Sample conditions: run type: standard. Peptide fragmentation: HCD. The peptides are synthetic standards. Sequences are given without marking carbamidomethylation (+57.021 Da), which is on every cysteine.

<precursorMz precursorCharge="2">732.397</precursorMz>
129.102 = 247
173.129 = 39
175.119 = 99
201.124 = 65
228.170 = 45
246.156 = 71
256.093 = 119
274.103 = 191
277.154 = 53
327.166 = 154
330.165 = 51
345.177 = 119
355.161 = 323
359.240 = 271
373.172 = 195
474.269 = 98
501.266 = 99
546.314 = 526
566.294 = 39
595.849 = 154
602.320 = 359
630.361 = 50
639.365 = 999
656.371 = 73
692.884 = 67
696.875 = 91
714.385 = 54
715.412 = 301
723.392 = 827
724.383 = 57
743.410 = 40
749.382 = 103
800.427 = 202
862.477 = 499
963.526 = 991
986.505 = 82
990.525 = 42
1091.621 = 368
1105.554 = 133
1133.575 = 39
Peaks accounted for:
| m/z | ion |
|---|---|
| 175.12 | y(1) |
| 246.16 | y(2) |
| 359.24 | y(3) |
| 474.27 | y(4) |
| 715.41 | y(6) |
| 963.53 | y(8) |
| 1091.62 | y(9) |
| 546.31 | y(9)++ |
| 595.85 | y(10)++ |
| 639.37 | y(11)++ |
| 696.88 | y(12)++ |
| 274.10 | b(3) |
| 373.17 | b(4) |
| 501.27 | b(5) |
| 602.32 | b(6) |
| 749.38 | b(7) |
| 990.53 | b(9) |
| 1105.55 | b(10) |
| 630.36 | y(11)-H2O++ |
| 256.09 | b(3)-H2O |
| 355.16 | b(4)-H2O |
| 345.18 | a(4) |
| 723.39 | p-H2O++ |
| 228.17 | int(VK) |
Interpretation: ADSVKTFLQDLAR (99%)
Mods: none | Intensity explained: 79% | Order taken from the database: L8-Q9